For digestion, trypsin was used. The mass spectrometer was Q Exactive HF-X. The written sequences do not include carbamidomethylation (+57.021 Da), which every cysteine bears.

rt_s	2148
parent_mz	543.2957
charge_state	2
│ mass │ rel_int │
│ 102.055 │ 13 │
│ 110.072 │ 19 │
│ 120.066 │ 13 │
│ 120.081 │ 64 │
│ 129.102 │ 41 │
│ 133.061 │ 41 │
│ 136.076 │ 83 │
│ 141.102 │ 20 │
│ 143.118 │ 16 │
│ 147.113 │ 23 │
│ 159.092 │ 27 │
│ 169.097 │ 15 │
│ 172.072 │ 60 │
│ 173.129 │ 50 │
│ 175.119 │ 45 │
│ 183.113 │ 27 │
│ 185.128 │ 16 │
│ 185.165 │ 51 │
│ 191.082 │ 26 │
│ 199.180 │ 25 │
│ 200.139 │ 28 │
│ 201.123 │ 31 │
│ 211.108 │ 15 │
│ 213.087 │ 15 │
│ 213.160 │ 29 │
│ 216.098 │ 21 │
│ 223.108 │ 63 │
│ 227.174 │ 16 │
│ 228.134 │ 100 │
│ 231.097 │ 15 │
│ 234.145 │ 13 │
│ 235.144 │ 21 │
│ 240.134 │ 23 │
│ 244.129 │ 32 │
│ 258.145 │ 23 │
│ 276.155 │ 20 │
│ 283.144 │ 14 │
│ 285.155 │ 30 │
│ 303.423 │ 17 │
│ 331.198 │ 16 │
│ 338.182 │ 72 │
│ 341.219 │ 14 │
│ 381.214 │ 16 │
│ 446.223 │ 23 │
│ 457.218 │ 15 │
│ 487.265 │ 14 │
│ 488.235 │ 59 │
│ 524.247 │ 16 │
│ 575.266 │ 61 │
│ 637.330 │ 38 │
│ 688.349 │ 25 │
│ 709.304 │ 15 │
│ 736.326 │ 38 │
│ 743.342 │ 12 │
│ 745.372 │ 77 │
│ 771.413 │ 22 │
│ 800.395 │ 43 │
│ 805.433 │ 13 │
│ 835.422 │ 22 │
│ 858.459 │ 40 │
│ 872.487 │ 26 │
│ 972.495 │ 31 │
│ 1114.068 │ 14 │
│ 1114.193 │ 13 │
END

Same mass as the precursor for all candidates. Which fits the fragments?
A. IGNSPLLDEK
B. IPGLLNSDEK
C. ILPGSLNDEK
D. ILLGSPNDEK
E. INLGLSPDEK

E, peptide INLGLSPDEK. Looking at matched b and y ions, we get 4 for A, 3 for B, 4 for C, 4 for D and 10 for E.

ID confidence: 0.99
Fragment assignments: 228.134 b(2), 745.372 y(7), 575.266 y(5), 488.235 y(4), 129.102 y(1)-H2O, 858.459 y(8), 972.495 y(9), 285.155 internal NLG, 200.139 a(2), 688.349 y(6), 147.113 y(1), 258.145 y(2)-H2O, 276.155 y(2), 381.214 b(4)-NH3, 211.108 b(2)-NH3, 341.219 b(3), 102.055 E immonium